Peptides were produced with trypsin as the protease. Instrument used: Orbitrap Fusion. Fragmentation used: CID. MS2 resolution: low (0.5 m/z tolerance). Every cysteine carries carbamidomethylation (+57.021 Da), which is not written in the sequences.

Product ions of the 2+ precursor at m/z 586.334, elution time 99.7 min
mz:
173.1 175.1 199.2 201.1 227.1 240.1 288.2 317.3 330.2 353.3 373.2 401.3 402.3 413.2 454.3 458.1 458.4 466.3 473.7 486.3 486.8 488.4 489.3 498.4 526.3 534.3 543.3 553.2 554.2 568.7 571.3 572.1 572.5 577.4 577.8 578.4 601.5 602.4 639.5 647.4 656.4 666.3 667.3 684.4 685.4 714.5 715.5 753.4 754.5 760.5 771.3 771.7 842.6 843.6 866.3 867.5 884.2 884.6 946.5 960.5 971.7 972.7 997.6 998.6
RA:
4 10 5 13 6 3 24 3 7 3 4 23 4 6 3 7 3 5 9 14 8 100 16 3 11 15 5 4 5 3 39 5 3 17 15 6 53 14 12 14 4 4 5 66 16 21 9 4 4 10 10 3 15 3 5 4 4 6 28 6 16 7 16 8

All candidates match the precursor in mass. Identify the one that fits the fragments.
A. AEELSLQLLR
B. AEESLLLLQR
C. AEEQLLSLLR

Answer: C, AEEQLLSLLR.

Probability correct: 99%
Assigned peaks: 175.1 y1; 288.2 y2; 401.3 y3; 488.4 y4; 601.5 y5; 714.5 y6; 842.6 y7; 971.7 y8; 486.3 y8²⁺; 201.1 b2; 330.2 b3; 458.1 b4; 571.3 b5; 684.4 b6; 771.3 b7; 884.6 b8; 997.6 b9; 553.2 b5-H2O; 554.2 b5-NH3; 666.3 b6-H2O; 667.3 b6-NH3; 753.4 b7-H2O; 173.1 a2; 543.3 a5; 656.4 a6; 577.4 p-H2O²⁺; 402.3 y3 isotope; 489.3 y4 isotope; 572.1 b5 isotope; 602.4 y5 isotope; 685.4 b6 isotope; 715.5 y6 isotope; 843.6 y7 isotope; 972.7 y8 isotope; 998.6 b9 isotope